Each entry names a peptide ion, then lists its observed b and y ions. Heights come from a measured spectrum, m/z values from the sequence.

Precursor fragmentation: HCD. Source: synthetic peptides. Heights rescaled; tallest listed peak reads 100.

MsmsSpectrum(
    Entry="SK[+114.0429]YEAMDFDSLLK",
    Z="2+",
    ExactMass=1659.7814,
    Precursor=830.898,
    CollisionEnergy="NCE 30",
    moz=np.array([147.113, 260.197, 330.177, 460.313, 493.241, 575.340, 622.283, 693.320, 722.408, 787.382, 837.435, 939.388, 968.476, 1039.513, 1168.555, 1331.619]),
    I=np.array([15, 12, 49, 22, 40, 11, 12, 11, 16, 5, 25, 5, 35, 50, 65, 100]),
    ann=["y(1)", "y(2)", "b(2)", "y(4)", "b(3)", "y(5)", "b(4)", "b(5)", "y(6)", "y(12)++", "y(7)", "b(7)", "y(8)", "y(9)", "y(10)", "y(11)"]
)

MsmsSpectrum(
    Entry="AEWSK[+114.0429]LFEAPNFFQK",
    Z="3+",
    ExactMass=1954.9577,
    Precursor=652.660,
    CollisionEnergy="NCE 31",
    moz=np.array([147.113, 201.087, 275.171, 387.166, 390.706, 422.240, 426.224, 569.308, 683.351, 716.336, 741.891, 780.404, 785.407, 829.420, 851.441, 878.446, 905.433, 976.489, 980.484, 1105.531, 1127.552, 1176.568, 1240.636]),
    I=np.array([8, 30, 5, 6, 38, 9, 8, 11, 10, 4, 9, 100, 7, 16, 30, 11, 12, 14, 24, 9, 17, 9, 11]),
    ann=["y(1)", "b(2)", "y(2)", "b(3)", "y(6)++", "y(3)", "y(7)++", "y(4)", "y(5)", "b(5)", "y(11)++", "y(6)", "y(12)++", "b(6)", "y(7)", "y(13)++", "b(14)++", "b(7)", "y(8)", "b(8)", "y(9)", "b(9)", "y(10)"]
)

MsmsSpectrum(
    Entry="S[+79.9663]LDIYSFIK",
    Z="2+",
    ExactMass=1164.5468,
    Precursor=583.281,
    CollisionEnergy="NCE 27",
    moz=np.array([147.113, 260.197, 281.090, 385.726, 396.117, 407.265, 494.297, 657.361, 770.445, 885.472, 998.556]),
    I=np.array([19, 8, 9, 3, 15, 7, 27, 100, 93, 95, 8]),
    ann=["y(1)", "y(2)", "b(2)", "y(6)++", "b(3)", "y(3)", "y(4)", "y(5)", "y(6)", "y(7)", "y(8)"]
)

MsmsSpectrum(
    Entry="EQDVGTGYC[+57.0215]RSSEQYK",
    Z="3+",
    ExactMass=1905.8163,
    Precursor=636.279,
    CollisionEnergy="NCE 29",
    moz=np.array([147.113, 258.108, 310.176, 373.135, 438.235, 529.240, 610.772, 627.264, 639.283, 689.806, 718.317, 767.851, 825.365, 880.863]),
    I=np.array([4, 4, 6, 2, 1, 2, 2, 3, 15, 13, 100, 21, 38, 3]),
    ann=["y(1)", "b(2)", "y(2)", "b(3)", "y(3)", "y(8)++", "y(9)++", "b(11)++", "y(10)++", "y(11)++", "y(12)++", "y(13)++", "y(14)++", "b(15)++"]
)

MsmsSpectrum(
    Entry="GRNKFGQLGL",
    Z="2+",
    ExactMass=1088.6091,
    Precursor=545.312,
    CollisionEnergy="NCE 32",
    moz=np.array([132.102, 189.123, 214.130, 302.172, 302.207, 328.173, 330.682, 394.712, 451.254, 456.268, 479.764, 603.336, 660.358, 788.416, 876.494, 901.500, 958.522]),
    I=np.array([22, 44, 10, 5, 25, 14, 8, 32, 70, 39, 34, 38, 32, 100, 6, 18, 14]),
    ann=["y(1)", "y(2)", "b(2)", "b(5)++", "y(3)", "b(3)", "b(6)++", "b(7)++", "b(8)++", "b(4)", "b(9)++", "b(5)", "b(6)", "b(7)", "y(8)", "b(8)", "b(9)"]
)

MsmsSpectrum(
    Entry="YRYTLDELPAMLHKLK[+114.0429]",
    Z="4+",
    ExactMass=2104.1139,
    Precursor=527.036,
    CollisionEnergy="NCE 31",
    moz=np.array([261.156, 292.645, 320.172, 351.208, 374.240, 376.742, 406.701, 442.263, 471.222, 477.781, 483.235, 502.335, 526.308, 582.850, 584.283, 639.394, 647.371, 697.367, 704.884, 752.478, 812.394, 883.518, 941.436, 954.555, 1051.608, 1054.520]),
    I=np.array([8, 2, 2, 5, 3, 1, 4, 5, 2, 8, 3, 7, 100, 9, 20, 18, 4, 9, 14, 8, 14, 7, 38, 5, 8, 3]),
    ann=["y(1)", "b(4)++", "b(2)", "y(8)+++", "y(2)", "y(5)++", "b(6)++", "y(6)++", "b(7)++", "y(7)++", "b(3)", "y(3)", "y(8)++", "y(9)++", "b(4)", "y(4)", "y(10)++", "b(5)", "y(11)++", "y(5)", "b(6)", "y(6)", "b(7)", "y(7)", "y(8)", "b(8)"]
)

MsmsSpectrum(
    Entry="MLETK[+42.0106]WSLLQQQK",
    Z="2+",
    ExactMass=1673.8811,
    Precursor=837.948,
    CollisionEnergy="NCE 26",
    moz=np.array([147.113, 245.132, 275.171, 374.174, 403.230, 475.222, 531.289, 600.840, 644.373, 645.328, 651.364, 715.886, 757.457, 772.428, 831.407, 844.489, 918.439, 1030.568, 1144.607, 1200.674, 1272.666, 1301.721, 1400.724, 1430.764]),
    I=np.array([8, 29, 10, 19, 17, 10, 33, 6, 32, 17, 9, 5, 23, 4, 13, 81, 5, 100, 5, 23, 3, 26, 1, 15]),
    ann=["y(1)", "b(2)", "y(2)", "b(3)", "y(3)", "b(4)", "y(4)", "y(9)++", "y(5)", "b(5)", "y(10)++", "y(11)++", "y(6)", "y(12)++", "b(6)", "y(7)", "b(7)", "y(8)", "b(9)", "y(9)", "b(10)", "y(10)", "b(11)", "y(11)"]
)

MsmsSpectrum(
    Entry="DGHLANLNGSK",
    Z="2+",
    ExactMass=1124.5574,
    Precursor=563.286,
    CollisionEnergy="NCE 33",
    moz=np.array([147.113, 234.145, 291.166, 310.115, 405.209, 423.199, 446.717, 477.262, 494.236, 505.773, 518.293, 608.279, 632.336, 703.373, 721.363, 816.457, 835.406, 892.427, 979.459]),
    I=np.array([12, 10, 16, 100, 16, 25, 2, 42, 13, 8, 9, 12, 19, 76, 10, 58, 4, 4, 2]),
    ann=["y(1)", "y(2)", "y(3)", "b(3)", "y(4)", "b(4)", "b(9)++", "y(9)++", "b(5)", "y(10)++", "y(5)", "b(6)", "y(6)", "y(7)", "b(7)", "y(8)", "b(8)", "b(9)", "b(10)"]
)

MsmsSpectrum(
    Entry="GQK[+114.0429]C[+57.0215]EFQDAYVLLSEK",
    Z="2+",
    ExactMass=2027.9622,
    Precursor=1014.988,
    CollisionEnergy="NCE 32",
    moz=np.array([147.113, 186.087, 276.155, 363.187, 428.225, 476.271, 588.256, 589.356, 589.748, 671.280, 688.424, 717.298, 720.814, 851.487, 864.367, 922.524, 992.425, 1037.551, 1107.452, 1165.610, 1178.490, 1312.678, 1341.553, 1440.621, 1441.721, 1553.705, 1601.752, 1843.890]),
    I=np.array([21, 13, 19, 100, 84, 73, 14, 94, 5, 5, 41, 11, 2, 26, 11, 34, 8, 42, 6, 34, 7, 50, 8, 7, 36, 5, 41, 4]),
    ann=["y(1)", "b(2)", "y(2)", "y(3)", "b(3)", "y(4)", "b(4)", "y(5)", "b(9)++", "b(10)++", "y(6)", "b(5)", "b(11)++", "y(7)", "b(6)", "y(8)", "b(7)", "y(9)", "b(8)", "y(10)", "b(9)", "y(11)", "b(10)", "b(11)", "y(12)", "b(12)", "y(13)", "y(14)"]
)